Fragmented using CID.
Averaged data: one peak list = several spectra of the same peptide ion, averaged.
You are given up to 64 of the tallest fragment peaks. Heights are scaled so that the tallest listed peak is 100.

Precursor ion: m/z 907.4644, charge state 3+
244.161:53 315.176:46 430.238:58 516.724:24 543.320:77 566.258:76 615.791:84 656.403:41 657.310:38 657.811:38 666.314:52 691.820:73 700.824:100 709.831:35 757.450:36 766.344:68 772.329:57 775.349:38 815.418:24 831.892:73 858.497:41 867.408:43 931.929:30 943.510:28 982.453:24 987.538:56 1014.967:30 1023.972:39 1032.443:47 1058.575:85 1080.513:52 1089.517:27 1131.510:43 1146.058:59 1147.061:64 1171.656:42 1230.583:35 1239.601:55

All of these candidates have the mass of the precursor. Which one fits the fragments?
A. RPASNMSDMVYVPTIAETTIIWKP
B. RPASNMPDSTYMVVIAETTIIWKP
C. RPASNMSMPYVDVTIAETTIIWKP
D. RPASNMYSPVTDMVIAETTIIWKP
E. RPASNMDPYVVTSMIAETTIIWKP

Answer E: RPASNMDPYVVTSMIAETTIIWKP. Looking at matched b and y ions, we get 17 for A, 17 for B, 17 for C, 17 for D and 26 for E.

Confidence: firm
Annotation:
mz,ion
244.161,y2
315.176,int(WK)
430.238,y3
516.724,b9²⁺
543.320,y4
566.258,b10²⁺
615.791,b11²⁺
656.403,y5
657.310,b6
666.314,b12²⁺
700.824,b13-H2O²⁺
709.831,b13²⁺
757.450,y6
766.344,b14-H2O²⁺
772.329,b7
775.349,b14²⁺
831.892,b15²⁺
858.497,y7
867.408,b16²⁺
931.929,b17²⁺
982.453,b18²⁺
987.538,y8
1023.972,b19-H2O²⁺
1032.443,b9
1058.575,y9
1080.513,b20-H2O²⁺
1089.517,b20²⁺
1131.510,b10
1146.058,b21²⁺
1171.656,y10
1230.583,b11